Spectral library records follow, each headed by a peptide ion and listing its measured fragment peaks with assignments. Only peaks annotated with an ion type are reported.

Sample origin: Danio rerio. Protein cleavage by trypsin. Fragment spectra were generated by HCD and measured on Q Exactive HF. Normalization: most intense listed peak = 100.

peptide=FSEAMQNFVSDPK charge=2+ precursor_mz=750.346
207.112 ... 39 a2
217.099 ... 28 b2-H2O
235.108 ... 21 b2
244.166 ... 100 y2
346.140 ... 35 b3-H2O
364.148 ... 25 b3
446.222 ... 21 y4
806.403 ... 35 y7
934.457 ... 45 y8
1065.492 ... 42 y9
1136.531 ... 48 y10
Confidence: 99%

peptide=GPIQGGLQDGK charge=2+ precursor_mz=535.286
147.113 ... 28 y1
155.081 ... 100 b2
204.135 ... 24 y2
268.166 ... 25 b3
617.326 ... 22 y6
674.343 ... 78 y7
784.383 ... 21 y8-H2O
785.382 ... 51 y8-NH3
802.399 ... 21 y8
915.485 ... 21 y9
Confidence: 99%

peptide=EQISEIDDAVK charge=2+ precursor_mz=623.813
147.113 ... 42 y1
240.098 ... 68 b2-H2O
241.081 ... 13 b2-NH3
258.108 ... 47 b2
353.181 ... 15 b3-H2O
432.245 ... 13 y4
547.272 ... 27 y5
660.364 ... 54 y6
789.397 ... 27 y7
876.433 ... 100 y8
989.513 ... 64 y9
Confidence: 99%

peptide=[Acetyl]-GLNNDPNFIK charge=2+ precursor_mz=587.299
147.113 ... 38 y1
213.123 ... 20 b2
260.197 ... 30 y2
359.170 ... 27 internal-PNF
618.362 ... 100 y5
715.380 ... 13 y6-H2O
733.381 ... 14 y6
847.427 ... 18 y7
944.443 ... 14 y8-NH3
961.474 ... 17 y8
Confidence: 99%

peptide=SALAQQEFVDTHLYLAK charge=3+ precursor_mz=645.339
147.113 ... 37 y1
159.076 ... 81 b2
200.103 ... 38 internal-AQ
218.149 ... 32 y2
240.096 ... 20 internal-QE-H2O
258.109 ... 24 internal-QE
272.160 ... 90 b3
331.233 ... 25 y3
343.197 ... 26 b4
494.297 ... 38 y4
530.297 ... 30 y9^2
603.830 ... 40 y10^2
607.379 ... 21 y5
659.345 ... 25 y11-H2O^2
668.357 ... 20 y11^2
723.370 ... 57 y12-H2O^2
723.861 ... 98 y12-NH3^2
732.378 ... 45 y12^2
787.406 ... 52 y13-H2O^2
787.893 ... 100 y13-NH3^2
831.926 ... 71 y14^2
845.484 ... 37 y7
960.507 ... 83 y8
1059.580 ... 43 y9
1206.642 ... 63 y10
1335.698 ... 51 y11
Confidence: 99%